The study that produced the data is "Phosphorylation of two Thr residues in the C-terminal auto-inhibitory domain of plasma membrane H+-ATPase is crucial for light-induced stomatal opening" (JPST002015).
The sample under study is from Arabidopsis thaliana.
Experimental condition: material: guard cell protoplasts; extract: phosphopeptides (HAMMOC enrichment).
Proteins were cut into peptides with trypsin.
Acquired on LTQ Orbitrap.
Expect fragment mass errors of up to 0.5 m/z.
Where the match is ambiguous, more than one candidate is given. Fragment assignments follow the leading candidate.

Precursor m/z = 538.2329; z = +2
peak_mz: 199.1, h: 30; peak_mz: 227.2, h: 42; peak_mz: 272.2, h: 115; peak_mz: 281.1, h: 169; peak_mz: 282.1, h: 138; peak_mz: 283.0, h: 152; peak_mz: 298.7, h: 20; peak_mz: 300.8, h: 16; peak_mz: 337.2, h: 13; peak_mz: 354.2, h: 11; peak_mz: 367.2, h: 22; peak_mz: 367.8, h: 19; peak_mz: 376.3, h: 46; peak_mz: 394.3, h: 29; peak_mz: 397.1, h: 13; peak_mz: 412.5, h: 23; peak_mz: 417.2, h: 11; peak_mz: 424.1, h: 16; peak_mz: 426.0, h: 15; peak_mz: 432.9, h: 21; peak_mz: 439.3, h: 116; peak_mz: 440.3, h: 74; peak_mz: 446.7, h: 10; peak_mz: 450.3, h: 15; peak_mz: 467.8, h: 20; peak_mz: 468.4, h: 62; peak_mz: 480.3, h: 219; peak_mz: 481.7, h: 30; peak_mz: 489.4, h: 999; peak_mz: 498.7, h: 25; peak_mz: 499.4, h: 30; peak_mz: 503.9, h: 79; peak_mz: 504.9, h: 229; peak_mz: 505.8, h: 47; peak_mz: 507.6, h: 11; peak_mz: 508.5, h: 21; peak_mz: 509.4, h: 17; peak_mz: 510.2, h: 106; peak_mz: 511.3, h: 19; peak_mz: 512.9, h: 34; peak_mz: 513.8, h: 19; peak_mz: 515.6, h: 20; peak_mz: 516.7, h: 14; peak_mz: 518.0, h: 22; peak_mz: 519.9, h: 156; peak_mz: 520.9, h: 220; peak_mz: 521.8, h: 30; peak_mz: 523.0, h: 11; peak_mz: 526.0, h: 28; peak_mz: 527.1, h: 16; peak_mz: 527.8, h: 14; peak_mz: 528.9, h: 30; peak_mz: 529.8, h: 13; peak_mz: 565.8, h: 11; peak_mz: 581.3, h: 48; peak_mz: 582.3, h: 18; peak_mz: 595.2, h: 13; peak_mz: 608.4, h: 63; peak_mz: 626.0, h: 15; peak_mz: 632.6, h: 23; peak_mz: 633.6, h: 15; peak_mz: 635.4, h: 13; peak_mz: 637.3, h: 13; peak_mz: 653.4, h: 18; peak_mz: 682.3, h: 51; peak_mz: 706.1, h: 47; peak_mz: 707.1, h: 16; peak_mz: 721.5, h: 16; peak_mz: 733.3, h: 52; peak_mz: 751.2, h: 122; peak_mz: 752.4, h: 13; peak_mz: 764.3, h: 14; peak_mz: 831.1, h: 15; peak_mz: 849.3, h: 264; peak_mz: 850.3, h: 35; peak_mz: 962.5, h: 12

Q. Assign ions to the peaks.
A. y2 +PR at 272.2 | y3 +S(+79.97) at 439.3 | y4 +A at 510.2 | y5 +A at 581.3 | y6 +T at 682.3 | y7 +S(+79.97) at 849.3 | b2 +IL at 227.2 | b3 +S(+79.97) at 394.3 | y7-H3PO4 at 751.2 | b5-H3PO4 at 468.4 | prec-H3PO4++ at 489.4 | y4 13C at 511.3 | y5 13C at 582.3 | y7-H3PO4 13C at 752.4 | y7 13C at 850.3

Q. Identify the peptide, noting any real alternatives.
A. ILS(+79.97)TAAS(+79.97)PR (confident)

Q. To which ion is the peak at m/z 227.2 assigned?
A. The peak at m/z 227.2 is the ion b2, which here means the first 2 residues (IL), charge 1+.

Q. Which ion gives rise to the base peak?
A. The m/z 489.4 peak is prec-H3PO4++, meaning the whole peptide after loss of phosphoric acid.